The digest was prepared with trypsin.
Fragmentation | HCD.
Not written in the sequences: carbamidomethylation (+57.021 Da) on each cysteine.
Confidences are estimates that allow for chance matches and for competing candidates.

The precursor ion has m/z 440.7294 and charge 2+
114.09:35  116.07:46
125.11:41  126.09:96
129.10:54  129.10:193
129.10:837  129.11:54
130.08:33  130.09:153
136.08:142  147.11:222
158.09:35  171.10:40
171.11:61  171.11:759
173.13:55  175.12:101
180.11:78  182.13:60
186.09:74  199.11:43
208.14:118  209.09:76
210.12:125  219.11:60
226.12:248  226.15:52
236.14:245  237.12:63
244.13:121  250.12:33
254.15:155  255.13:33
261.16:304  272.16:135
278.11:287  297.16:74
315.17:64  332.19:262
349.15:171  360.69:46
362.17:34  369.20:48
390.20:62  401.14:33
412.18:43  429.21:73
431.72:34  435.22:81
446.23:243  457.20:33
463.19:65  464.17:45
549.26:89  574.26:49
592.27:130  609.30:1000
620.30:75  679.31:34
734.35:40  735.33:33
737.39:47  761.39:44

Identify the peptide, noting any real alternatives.
1. (+42.01)-TKYNANK, very high

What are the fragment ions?
  147.11 y1
  261.16 y2
  332.19 y3
  446.23 y4
  609.30 y5
  737.39 y6
  369.20 y6(2+)
  272.16 b2
  435.22 b3
  549.26 b4
  620.30 b5
  734.35 b6
  129.10 y1-18
  130.09 y1-17
  244.13 y2-17
  315.17 y3-17
  429.21 y4-17
  592.27 y5-17
  360.69 y6-17(2+)
  254.15 b2-18
  255.13 b2-17
  116.07 a1
  431.72 prec-18(2+)
  158.09 internal NA-28
  186.09 internal NA
  250.12 internal YN-28
  278.11 internal YN
  349.15 internal YNA
  463.19 internal YNAN
  136.08 immonium Y